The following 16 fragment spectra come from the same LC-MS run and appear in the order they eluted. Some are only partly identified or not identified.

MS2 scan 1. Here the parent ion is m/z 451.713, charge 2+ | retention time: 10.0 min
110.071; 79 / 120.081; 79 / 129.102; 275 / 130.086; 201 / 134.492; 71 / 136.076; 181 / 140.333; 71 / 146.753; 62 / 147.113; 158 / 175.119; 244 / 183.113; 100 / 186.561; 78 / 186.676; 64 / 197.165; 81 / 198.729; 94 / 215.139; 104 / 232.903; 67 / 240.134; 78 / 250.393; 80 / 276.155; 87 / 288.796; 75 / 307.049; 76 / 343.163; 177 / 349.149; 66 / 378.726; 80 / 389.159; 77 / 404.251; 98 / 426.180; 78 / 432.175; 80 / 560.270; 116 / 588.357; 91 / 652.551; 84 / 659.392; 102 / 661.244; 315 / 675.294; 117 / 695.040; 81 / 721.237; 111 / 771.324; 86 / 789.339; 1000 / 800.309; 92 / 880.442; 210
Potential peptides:
- INDYVEK + a sodium ion in place of a proton (+21.982 Da) (site open) | probable, 90%
Measured neutral mass: 901.411 Da
Fragment annotation:
147.11  y1
560.27  y4
675.29  y5
789.34  y6
343.16  b3
129.10  y1-H2O
130.09  y1-NH3
771.32  y6-H2O
136.08  Y immonium

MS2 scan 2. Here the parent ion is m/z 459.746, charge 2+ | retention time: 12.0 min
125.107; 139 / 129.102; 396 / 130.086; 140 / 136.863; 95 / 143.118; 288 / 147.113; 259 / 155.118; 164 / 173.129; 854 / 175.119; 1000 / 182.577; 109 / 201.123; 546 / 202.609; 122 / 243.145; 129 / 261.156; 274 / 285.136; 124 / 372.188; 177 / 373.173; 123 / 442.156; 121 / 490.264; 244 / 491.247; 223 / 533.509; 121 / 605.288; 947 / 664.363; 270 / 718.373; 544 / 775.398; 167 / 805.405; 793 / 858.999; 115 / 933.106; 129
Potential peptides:
- LSIN(deam)TQNK | uncertain, 60%
- LSINTQ(deam)NK | outside chance, 20%
- LSINTQN(deam)K | outside chance, 15%
Too few site-determining ions to place the modification firmly.
Measured neutral mass: 917.477 Da
Fragment annotation for the leading candidate:
147.11  y1
261.16  y2
490.26  y4
605.29  y5
718.37  y6
805.41  y7
201.12  b2
129.10  y1-H2O
130.09  y1-NH3
243.15  y2-H2O
372.19  y3-NH3
173.13  a2

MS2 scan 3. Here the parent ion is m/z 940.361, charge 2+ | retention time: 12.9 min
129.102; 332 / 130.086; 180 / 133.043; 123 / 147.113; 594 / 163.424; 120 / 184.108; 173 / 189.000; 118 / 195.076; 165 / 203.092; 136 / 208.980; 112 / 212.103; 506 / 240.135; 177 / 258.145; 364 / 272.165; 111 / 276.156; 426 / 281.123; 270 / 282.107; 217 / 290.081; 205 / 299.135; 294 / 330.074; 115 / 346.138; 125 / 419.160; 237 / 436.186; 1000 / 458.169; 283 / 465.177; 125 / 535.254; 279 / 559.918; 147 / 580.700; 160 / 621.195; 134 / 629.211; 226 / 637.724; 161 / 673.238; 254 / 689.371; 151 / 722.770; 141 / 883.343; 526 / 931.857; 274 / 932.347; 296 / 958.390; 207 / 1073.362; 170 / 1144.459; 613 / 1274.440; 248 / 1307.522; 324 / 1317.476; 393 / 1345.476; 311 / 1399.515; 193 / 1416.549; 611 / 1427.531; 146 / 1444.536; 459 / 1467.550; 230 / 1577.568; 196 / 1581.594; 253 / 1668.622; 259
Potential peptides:
- NPSNC(cam)YGEESNAVC(cam)EK plus a sodium ion in place of a proton (+21.982 Da), site not determined | probable, 90%
Measured neutral mass: 1878.707 Da
Fragment annotation:
147.11  y1
276.16  y2
436.19  y3
535.25  y4
958.39  y8
1144.46  y10
1307.52  y11
1467.55  y12
1581.59  y13
1668.62  y14
883.34  y15++
212.10  b2
299.14  b3
1073.36  b9
1274.44  b11
1345.48  b12
1444.54  b13
129.10  y1-H2O
130.09  y1-NH3
258.15  y2-H2O
419.16  y3-NH3
195.08  b2-NH3
281.12  b3-H2O
282.11  b3-NH3
184.11  a2
1317.48  a12
1416.55  a13
931.86  parent-NH3++
290.08  internal C(cam)E
133.04  C(cam) immonium

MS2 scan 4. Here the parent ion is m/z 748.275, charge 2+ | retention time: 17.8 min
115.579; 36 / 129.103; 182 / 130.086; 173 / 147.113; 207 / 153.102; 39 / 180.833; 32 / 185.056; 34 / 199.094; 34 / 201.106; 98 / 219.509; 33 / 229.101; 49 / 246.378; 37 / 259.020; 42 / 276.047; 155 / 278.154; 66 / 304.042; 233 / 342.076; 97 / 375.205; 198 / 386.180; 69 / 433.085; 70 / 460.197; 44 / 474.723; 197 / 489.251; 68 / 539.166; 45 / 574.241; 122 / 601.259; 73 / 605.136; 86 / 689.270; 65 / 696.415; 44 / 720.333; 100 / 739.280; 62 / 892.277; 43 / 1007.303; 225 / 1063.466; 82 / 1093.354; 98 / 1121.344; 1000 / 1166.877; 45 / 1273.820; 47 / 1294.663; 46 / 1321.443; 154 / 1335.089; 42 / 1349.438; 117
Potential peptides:
- C(pyrocam)C(cam)EDGMRDNPMK | probable, 90%
Measured neutral mass: 1494.535 Da
Residues the ladder does not order: C1-C2, M6-R7
Fragment annotation:
147.11  y1
278.15  y2
375.21  y3
489.25  y4
474.72  y8++
1063.47  y9
304.04  b2
433.09  b3
605.14  b5
892.28  b7
1007.30  b8
1121.34  b9
1349.44  b11
129.10  y1-H2O
130.09  y1-NH3
276.05  a2
1093.35  a9
1321.44  a11
201.11  internal PM-CO
229.10  internal PM
386.18  internal RDN
460.20  internal DGMR

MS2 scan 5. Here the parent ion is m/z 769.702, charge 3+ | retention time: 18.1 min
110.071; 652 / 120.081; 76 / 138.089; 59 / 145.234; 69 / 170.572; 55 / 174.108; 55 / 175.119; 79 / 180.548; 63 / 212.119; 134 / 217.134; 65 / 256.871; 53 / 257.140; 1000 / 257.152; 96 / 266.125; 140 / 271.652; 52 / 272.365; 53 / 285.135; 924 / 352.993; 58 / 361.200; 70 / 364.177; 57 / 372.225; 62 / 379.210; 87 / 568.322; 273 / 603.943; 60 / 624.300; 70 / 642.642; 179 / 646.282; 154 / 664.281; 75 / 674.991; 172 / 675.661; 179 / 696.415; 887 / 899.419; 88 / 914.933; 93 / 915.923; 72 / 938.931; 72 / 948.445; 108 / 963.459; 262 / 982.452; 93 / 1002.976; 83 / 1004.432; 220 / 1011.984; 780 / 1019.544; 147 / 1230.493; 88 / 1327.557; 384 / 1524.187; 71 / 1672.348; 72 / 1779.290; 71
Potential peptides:
- HFPPAAATDTAADAHDPARPGAK with a sodium ion in place of a proton (+21.982 Da) (unlocalised) | uncertain, 40%
Measured neutral mass: 2306.084 Da
Fragment annotation:
138.09  y3++
372.23  y4
696.42  y7
1019.54  y10
914.93  y19++
963.46  y20++
642.64  y20+++
1011.98  y21++
674.99  y21+++
285.14  b2
1002.98  y21-H2O++
364.18  b3-H2O
257.14  a2
110.07  H immonium
120.08  F immonium

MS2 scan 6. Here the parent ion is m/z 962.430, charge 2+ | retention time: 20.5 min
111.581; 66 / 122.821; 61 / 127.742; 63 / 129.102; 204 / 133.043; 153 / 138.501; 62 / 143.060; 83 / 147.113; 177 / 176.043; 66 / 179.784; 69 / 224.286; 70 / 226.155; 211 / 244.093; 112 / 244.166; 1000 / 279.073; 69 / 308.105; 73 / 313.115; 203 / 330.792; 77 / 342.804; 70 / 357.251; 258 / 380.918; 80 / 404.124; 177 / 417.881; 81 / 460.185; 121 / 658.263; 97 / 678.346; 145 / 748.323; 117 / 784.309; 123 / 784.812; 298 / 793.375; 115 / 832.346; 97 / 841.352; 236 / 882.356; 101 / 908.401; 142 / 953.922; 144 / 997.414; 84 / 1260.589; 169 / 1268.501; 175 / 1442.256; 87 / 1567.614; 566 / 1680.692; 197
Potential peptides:
- NEC(cam)FLSHKDDSPDLPK with a sodium ion in place of a proton (+21.982 Da) (unlocalised) | probable, 90%
Measured neutral mass: 1922.845 Da
Fragment annotation:
147.11  y1
244.17  y2
357.25  y3
678.35  y6
793.38  y7
908.40  y8
1260.59  y11
244.09  b2
404.12  b3
1567.61  b13
784.31  b13++
1680.69  b14
129.10  y1-H2O
226.16  y2-H2O
832.35  b14-NH3++
953.92  parent-NH3++
308.11  internal C(cam)F
133.04  C(cam) immonium

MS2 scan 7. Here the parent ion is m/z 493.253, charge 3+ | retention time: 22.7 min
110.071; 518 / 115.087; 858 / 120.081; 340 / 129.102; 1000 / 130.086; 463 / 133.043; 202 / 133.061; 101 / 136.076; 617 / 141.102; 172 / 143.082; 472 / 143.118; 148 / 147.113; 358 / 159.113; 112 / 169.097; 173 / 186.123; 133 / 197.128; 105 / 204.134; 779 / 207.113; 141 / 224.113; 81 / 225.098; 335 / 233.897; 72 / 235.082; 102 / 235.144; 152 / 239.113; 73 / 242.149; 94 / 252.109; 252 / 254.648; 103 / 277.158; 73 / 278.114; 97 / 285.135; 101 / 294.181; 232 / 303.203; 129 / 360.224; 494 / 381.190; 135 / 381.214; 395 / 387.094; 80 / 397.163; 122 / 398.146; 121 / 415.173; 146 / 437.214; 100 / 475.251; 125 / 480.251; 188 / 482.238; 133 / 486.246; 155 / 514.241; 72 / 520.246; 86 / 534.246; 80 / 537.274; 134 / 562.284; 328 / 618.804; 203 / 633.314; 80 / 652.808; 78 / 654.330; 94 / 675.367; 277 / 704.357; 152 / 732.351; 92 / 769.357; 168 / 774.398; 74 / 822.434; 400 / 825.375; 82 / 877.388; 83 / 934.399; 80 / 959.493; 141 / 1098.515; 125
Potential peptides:
- AAVYNHFISD(cam)GVK | uncertain, 60%
Measured neutral mass: 1476.737 Da
Fragment annotation:
147.11  y1
303.20  y3
475.25  y4
562.28  y5
675.37  y6
822.43  y7
959.49  y8
480.25  y8++
537.27  y9++
618.80  y10++
143.08  b2
242.15  b3
129.10  y1-H2O
130.09  y1-NH3
115.09  a2
224.11  internal NH-CO
252.11  internal NH
278.11  internal YN
285.14  internal HF
415.17  internal YNH
514.24  internal VYNH
110.07  H immonium
120.08  F immonium
136.08  Y immonium

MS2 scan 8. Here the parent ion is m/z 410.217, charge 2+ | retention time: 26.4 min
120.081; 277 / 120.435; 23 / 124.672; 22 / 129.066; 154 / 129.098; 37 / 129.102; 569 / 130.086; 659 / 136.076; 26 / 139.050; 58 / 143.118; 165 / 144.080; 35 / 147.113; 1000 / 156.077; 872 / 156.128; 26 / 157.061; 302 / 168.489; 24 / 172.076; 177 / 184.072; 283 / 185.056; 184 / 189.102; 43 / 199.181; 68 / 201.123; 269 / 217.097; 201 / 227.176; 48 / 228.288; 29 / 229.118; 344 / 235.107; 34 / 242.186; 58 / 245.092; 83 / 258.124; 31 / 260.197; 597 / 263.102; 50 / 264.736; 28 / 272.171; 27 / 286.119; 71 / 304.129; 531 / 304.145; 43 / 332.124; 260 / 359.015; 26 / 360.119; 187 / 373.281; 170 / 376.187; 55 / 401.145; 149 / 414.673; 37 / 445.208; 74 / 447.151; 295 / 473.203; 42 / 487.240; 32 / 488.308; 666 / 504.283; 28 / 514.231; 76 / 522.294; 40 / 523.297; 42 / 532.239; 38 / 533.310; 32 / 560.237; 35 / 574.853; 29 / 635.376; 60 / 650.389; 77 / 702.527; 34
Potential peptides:
- DS(-h2o)FDIIK | uncertain, 60%
- D(-h2o)SFDIIK | outside chance, 30%
Too few site-determining ions to place the modification firmly.
Measured neutral mass: 818.419 Da
Fragment annotation for the leading candidate:
147.11  y1
260.20  y2
373.28  y3
488.31  y4
635.38  y5
185.06  b2
332.12  b3
447.15  b4
560.24  b5
129.10  y1-H2O
130.09  y1-NH3
242.19  y2-H2O
157.06  a2
304.13  a3
532.24  a5
189.10  internal S(-h2o)F-CO
199.18  internal II-CO
201.12  internal DI-CO
217.10  internal S(-h2o)F
227.18  internal II
229.12  internal DI
235.11  internal FD-CO
263.10  internal FD
376.19  internal FDI
445.21  internal S(-h2o)FDI
120.08  F immonium

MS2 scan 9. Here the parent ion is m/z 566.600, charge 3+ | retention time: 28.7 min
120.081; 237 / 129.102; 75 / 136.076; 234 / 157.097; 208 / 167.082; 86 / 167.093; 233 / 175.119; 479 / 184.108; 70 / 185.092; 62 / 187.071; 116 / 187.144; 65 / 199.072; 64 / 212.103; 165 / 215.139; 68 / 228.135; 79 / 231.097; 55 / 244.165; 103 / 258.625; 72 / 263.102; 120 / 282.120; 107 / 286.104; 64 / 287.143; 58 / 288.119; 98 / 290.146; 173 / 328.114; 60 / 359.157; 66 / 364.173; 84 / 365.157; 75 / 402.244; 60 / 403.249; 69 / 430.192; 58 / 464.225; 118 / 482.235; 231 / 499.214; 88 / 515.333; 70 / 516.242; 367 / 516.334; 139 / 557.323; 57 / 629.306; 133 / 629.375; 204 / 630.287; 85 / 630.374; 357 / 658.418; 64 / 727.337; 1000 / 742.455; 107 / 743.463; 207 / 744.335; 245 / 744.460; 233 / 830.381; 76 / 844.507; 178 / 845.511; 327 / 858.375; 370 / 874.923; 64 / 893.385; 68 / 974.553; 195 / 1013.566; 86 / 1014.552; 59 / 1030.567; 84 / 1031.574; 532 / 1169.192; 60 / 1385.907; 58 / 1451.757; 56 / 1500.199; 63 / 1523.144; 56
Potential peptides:
- H(cam)STVFDNLPNPEDR | outside chance, 35%
- (cam)-HSTVFDNLPNPEDR | outside chance, 35%
Too few site-determining ions to place the modification firmly.
Measured neutral mass: 1696.778 Da
Fragment annotation for the leading candidate:
175.12  y1
290.15  y2
516.24  y4
258.63  y4++
630.29  y5
727.34  y6
364.17  y6++
282.12  b2
482.24  b4
629.31  b5
744.34  b6
858.38  b7
499.21  y4-NH3
365.16  b3-H2O
464.23  b4-H2O
167.09  a1
830.38  a7
184.11  internal PN-CO
212.10  internal PN
228.14  internal NL
263.10  internal FD
120.08  F immonium

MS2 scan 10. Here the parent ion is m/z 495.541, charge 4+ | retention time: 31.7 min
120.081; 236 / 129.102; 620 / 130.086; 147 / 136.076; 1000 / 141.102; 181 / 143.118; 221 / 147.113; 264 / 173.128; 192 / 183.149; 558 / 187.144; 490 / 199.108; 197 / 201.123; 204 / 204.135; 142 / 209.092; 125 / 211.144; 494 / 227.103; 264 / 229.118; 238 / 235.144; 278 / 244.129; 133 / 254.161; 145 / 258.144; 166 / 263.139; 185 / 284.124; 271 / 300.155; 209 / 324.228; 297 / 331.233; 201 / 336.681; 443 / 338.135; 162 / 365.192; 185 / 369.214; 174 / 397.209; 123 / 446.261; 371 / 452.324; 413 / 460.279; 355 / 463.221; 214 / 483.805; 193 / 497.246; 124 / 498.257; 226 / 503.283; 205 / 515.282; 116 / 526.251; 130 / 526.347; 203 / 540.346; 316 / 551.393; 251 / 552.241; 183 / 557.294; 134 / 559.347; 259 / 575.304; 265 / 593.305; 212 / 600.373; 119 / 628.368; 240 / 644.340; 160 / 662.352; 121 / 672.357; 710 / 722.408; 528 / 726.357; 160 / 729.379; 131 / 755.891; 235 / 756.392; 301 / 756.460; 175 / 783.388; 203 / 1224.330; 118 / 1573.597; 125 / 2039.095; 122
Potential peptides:
- (cam)-KDTIIKPLLVEPEGLEK | outside chance, 30%
- KD(cam)TIIKPLLVEPEGLEK | outside chance, 25%
- K(cam)DTIIKPLLVEPEGLEK | outside chance, 10%
Too few site-determining ions to place the modification firmly.
Measured neutral mass: 1978.135 Da
Fragment annotation for the leading candidate:
147.11  y1
446.26  y4
575.30  y5
672.36  y6
336.68  y6++
515.28  b4
258.14  b4++
628.37  b5
756.46  b6
483.81  b8++
540.35  b9++
129.10  y1-H2O
130.09  y1-NH3
557.29  y5-H2O
783.39  y7-H2O
284.12  b2-NH3
498.26  b4-NH3
600.37  a5
300.16  internal EGL
324.23  internal PLL
397.21  internal PEGL
452.32  internal IIKP
526.25  internal PEGLE

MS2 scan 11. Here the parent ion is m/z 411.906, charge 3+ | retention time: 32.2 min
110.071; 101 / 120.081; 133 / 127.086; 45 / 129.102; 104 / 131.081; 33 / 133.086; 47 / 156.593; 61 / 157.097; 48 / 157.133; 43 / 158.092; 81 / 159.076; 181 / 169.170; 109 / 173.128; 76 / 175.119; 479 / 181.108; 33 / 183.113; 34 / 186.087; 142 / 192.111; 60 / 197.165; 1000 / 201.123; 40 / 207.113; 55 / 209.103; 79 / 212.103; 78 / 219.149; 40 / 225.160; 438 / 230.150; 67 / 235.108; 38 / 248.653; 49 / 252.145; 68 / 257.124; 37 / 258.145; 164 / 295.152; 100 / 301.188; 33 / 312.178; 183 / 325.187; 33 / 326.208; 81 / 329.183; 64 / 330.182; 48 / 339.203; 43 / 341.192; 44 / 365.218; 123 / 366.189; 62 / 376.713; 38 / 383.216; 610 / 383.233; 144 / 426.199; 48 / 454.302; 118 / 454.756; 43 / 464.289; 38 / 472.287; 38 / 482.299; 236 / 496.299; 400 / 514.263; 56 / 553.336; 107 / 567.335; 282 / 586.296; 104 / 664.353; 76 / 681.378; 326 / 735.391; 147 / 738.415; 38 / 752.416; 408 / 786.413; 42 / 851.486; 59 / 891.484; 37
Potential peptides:
- (+26)-VVTGVANALAHR | probable, 90%
Measured neutral mass: 1232.696 Da
Residues the ladder does not order: V1-V2
Fragment annotation:
175.12  y1
312.18  y2
156.59  y2++
383.22  y3
192.11  y3++
496.30  y4
248.65  y4++
567.34  y5
681.38  y6
341.19  y6++
752.42  y7
376.71  y7++
454.76  y9++
225.16  b2
326.21  b3
383.23  b4
482.30  b5
553.34  b6
738.42  b8
158.09  y1-NH3
295.15  y2-NH3
366.19  y3-NH3
664.35  y6-NH3
735.39  y7-NH3
891.48  y9-NH3
365.22  b4-H2O
464.29  b5-H2O
197.17  a2
454.30  a5
129.10  internal GV-CO
131.08  internal TG-CO
157.10  internal GV
159.08  internal TG
173.13  internal VT-CO
181.11  internal AH-CO
183.11  internal VT-H2O
186.09  internal AN
201.12  internal VT
209.10  internal AH
257.12  internal ANA
258.15  internal VTG
329.18  internal TGVA
110.07  H immonium

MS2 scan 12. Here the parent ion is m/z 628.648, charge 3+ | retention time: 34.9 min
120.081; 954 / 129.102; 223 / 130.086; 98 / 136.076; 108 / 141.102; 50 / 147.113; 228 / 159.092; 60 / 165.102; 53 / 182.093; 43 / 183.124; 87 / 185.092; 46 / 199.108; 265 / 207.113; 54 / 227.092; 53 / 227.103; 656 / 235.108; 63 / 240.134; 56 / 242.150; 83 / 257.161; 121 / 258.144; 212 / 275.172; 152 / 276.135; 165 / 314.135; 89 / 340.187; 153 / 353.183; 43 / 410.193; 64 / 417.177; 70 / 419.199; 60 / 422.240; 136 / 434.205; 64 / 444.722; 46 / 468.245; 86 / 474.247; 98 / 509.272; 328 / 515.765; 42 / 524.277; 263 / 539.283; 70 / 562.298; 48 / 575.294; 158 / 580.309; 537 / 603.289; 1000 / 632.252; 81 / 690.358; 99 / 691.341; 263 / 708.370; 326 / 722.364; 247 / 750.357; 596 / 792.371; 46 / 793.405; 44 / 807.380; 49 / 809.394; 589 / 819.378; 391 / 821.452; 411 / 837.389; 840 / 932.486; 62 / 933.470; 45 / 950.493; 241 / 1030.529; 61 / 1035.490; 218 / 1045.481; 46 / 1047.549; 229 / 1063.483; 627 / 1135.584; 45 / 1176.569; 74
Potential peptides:
- (+26)-RFGSEFSPELQASFQK | favoured, 80%
Measured neutral mass: 1882.922 Da
Fragment annotation:
147.11  y1
275.17  y2
422.24  y3
509.27  y4
580.31  y5
708.37  y6
821.45  y7
950.49  y8
1047.55  y9
524.28  y9++
183.12  b1
474.25  b4
603.29  b5
750.36  b6
837.39  b7
419.20  b7++
1063.48  b9
1176.57  b10
129.10  y1-H2O
130.09  y1-NH3
257.16  y2-H2O
258.14  y2-NH3
562.30  y5-H2O
690.36  y6-H2O
691.34  y6-NH3
932.49  y8-H2O
933.47  y8-NH3
1030.53  y9-NH3
515.77  y9-NH3++
819.38  b7-H2O
410.19  b7-H2O++
1045.48  b9-H2O
575.29  a5
722.36  a6
809.39  a7
1035.49  a9
185.09  internal SP
199.11  internal PE-CO
207.11  internal FS-CO
227.10  internal PE
235.11  internal FS
242.15  internal LQ
276.14  internal FQ
314.14  internal SPE
340.19  internal PEL
434.21  internal QASF
468.25  internal PELQ
539.28  internal PELQA
120.08  F immonium

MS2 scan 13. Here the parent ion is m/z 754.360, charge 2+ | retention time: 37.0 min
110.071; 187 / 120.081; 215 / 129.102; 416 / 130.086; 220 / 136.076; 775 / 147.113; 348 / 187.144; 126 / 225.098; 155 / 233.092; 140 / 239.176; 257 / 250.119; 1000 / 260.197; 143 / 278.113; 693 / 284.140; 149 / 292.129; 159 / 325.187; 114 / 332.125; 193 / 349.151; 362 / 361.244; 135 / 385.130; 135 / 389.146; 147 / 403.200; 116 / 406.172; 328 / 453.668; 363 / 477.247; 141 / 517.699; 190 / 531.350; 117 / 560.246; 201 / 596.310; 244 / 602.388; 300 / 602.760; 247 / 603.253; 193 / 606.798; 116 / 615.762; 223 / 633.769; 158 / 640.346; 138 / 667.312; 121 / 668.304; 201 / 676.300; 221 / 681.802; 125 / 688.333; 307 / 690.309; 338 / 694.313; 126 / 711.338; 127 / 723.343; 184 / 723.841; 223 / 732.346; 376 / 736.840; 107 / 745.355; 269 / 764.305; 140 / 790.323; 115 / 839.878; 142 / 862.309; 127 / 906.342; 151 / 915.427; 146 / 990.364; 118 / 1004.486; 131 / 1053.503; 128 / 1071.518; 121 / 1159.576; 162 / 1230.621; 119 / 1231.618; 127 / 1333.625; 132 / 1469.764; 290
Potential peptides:
- NYAGVFTDAGLTLK plus a calcium ion in place of two protons (+37.947 Da), site not determined | probable, 90%
Measured neutral mass: 1506.705 Da
Fragment annotation:
147.11  y1
260.20  y2
361.24  y3
531.35  y5
602.39  y6
1159.58  y11
278.11  b2
349.15  b3
406.17  b4
129.10  y1-H2O
130.09  y1-NH3
606.80  y12-H2O++
688.33  y13-H2O++
332.13  b3-NH3
389.15  b4-NH3
250.12  a2
745.36  parent-H2O++
292.13  internal YAG
120.08  F immonium
136.08  Y immonium

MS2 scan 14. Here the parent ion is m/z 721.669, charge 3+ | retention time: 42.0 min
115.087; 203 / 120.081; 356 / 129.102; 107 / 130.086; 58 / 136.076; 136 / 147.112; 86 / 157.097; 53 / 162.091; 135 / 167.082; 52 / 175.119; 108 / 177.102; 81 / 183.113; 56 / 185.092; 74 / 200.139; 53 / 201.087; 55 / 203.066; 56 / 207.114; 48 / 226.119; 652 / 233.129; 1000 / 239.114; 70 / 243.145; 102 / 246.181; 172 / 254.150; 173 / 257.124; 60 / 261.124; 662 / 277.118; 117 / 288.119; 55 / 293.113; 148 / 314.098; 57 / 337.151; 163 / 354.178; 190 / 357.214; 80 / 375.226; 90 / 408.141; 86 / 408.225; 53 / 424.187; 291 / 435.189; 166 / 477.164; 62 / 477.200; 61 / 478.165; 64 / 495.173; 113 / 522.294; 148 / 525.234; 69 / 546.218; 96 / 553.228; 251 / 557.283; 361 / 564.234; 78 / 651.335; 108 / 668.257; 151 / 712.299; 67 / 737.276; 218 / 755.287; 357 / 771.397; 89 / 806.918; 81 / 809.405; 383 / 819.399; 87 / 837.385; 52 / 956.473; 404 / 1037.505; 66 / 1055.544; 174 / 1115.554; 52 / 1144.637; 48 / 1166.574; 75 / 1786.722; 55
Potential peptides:
- (+26)-AYYEDSPQQVFSAEFEVK | probable, 90%
Measured neutral mass: 2161.985 Da
Residues the ladder does not order: A1-Y2, P7-Q9, S12-A13
Fragment annotation:
147.11  y1
246.18  y2
375.23  y3
522.29  y4
651.34  y5
809.41  y7
956.47  y8
1055.54  y9
261.12  b2
424.19  b3
553.23  b4
668.26  b5
755.29  b6
129.10  y1-H2O
130.09  y1-NH3
357.21  y3-H2O
1166.57  y10-NH3
737.28  b6-H2O
233.13  a2
525.23  a4
157.10  internal SP-CO
167.08  internal SP-H2O
185.09  internal SP
201.09  internal AE
203.07  internal DS
226.12  internal PQ
257.12  internal QQ
277.12  internal EF
288.12  internal SAE
293.11  internal YE
354.18  internal PQQ
408.14  internal YED
435.19  internal FSAE
477.20  internal AEFE
495.17  internal YEDS
120.08  F immonium
136.08  Y immonium

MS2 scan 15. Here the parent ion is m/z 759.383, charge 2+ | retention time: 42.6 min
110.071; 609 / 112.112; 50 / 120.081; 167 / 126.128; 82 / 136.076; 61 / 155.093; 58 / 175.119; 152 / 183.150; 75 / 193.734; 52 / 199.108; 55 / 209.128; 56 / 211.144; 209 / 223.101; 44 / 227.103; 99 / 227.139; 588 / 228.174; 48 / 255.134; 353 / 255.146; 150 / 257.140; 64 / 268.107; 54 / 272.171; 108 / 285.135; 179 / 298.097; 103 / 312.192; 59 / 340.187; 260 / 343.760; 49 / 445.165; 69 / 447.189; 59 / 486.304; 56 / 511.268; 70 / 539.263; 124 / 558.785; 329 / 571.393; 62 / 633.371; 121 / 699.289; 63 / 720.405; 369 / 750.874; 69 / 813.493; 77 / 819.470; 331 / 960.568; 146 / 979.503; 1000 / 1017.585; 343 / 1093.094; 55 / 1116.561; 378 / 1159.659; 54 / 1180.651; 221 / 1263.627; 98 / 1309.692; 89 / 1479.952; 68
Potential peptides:
- (+26)-DLFHC(cam)VSFTLPR | probable, 85%
Measured neutral mass: 1516.751 Da
Residues the ladder does not order: D1-L2, T9-L10
Fragment annotation:
175.12  y1
272.17  y2
486.30  y4
633.37  y5
720.41  y6
819.47  y7
979.50  y8
1116.56  y9
558.79  y9++
1263.63  y10
255.13  b2
539.26  b4
699.29  b5
255.15  y2-NH3
227.14  a2
511.27  a4
750.87  parent-NH3++
183.15  internal LP-CO
211.14  internal LP
257.14  internal FH-CO
285.14  internal FH
298.10  internal HC(cam)
312.19  internal TLP
445.17  internal FHC(cam)
110.07  H immonium
120.08  F immonium

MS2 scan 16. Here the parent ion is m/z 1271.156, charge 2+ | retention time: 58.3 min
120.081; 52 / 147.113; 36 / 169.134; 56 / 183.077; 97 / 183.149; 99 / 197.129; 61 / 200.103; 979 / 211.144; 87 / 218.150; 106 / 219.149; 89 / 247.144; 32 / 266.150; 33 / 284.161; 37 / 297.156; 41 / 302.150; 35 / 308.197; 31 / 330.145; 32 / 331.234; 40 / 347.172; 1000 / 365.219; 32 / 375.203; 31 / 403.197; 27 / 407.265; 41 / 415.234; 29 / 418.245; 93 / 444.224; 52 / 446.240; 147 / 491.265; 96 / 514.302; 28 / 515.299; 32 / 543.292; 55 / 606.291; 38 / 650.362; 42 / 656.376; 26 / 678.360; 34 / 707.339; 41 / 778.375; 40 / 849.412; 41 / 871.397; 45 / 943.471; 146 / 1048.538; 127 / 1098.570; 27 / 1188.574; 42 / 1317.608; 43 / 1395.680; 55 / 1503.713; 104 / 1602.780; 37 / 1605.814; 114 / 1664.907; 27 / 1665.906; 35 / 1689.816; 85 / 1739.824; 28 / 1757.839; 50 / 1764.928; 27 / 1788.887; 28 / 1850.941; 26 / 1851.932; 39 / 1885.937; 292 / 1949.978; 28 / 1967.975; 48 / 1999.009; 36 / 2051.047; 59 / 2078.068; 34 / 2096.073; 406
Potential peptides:
- AQFVPLPVSVSVEFAVAATDC(cam)IAK plus a sodium ion in place of a proton (+21.982 Da), site not determined | probable, 90%
Measured neutral mass: 2540.297 Da
Fragment annotation:
147.11  y1
218.15  y2
331.23  y3
491.27  y4
606.29  y5
707.34  y6
778.38  y7
849.41  y8
1317.61  y12
1503.71  y14
1602.78  y15
1689.82  y16
1788.89  y17
1885.94  y18
943.47  y18++
1999.01  y19
2096.07  y20
1048.54  y20++
200.10  b2
347.17  b3
446.24  b4
543.29  b5
656.38  b6
2051.05  b20
2078.07  y20-H2O
183.08  b2-NH3
330.15  b3-NH3
418.25  a4
515.30  a5
169.13  internal VP-CO
183.15  internal PL-CO
197.13  internal VP
211.14  internal PL
219.15  internal FV-CO
247.14  internal FV
266.15  internal PVS-H2O
284.16  internal PVS
308.20  internal PLP
375.20  internal QFV
407.27  internal VPLP
120.08  F immonium

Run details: Sampled organism(s): Homo sapiens. The protease here was trypsin. Acquisition instrument: Q Exactive.